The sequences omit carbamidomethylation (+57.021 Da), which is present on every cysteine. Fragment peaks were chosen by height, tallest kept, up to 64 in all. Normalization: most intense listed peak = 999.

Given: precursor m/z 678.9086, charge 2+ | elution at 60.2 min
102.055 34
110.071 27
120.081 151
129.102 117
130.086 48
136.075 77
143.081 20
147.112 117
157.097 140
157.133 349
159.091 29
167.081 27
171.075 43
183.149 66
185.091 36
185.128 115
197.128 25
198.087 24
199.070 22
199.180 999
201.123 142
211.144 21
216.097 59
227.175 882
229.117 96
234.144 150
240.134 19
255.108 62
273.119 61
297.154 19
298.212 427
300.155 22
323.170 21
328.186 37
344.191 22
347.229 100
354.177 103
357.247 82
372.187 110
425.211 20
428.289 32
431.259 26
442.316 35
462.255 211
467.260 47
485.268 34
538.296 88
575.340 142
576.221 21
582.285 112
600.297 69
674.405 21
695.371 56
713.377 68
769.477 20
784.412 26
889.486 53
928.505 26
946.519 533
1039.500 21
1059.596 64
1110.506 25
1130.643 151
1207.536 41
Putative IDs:
1. IIAIGGGTVIDISK: 99%
Modifications: none
Molecular formula: C61H109N15O19
Theoretical neutral mass: 1355.8024 Da
Mass error: +0.2 ppm
Explained intensity: 71%
Protein match: Alcohol dehydrogenase iron-type/glycerol dehydrogenase GldA domain-containing protein (HMPREF9195_01866, A0AA87NKV4)
Observed mass: 1355.803 Da
Peak assignments: {"y1-H2O": 129.102, "y1-NH3": 130.086, "y1": 147.112, "internal-IA-CO": 157.133, "internal-IA": 185.128, "internal-GGT-H2O": 198.087, "a2": 199.180, "internal-TV": 201.123, "internal-GGT": 216.097, "b2": 227.175, "internal-ID": 229.117, "y2": 234.144, "internal-GGGT": 273.119, "b3": 298.212, "internal-VID": 328.186, "y3": 347.229, "y4": 462.255, "y5": 575.340, "y6": 674.405, "y10-H2O": 928.505, "y10": 946.519, "y11": 1059.596, "y12": 1130.643}

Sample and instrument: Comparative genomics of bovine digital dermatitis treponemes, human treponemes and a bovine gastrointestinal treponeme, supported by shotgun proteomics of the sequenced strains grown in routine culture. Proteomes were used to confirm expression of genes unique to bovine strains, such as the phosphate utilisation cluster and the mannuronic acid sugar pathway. Sample details: material: cell pellet. The digest was prepared with trypsin. Instrument = Q Exactive.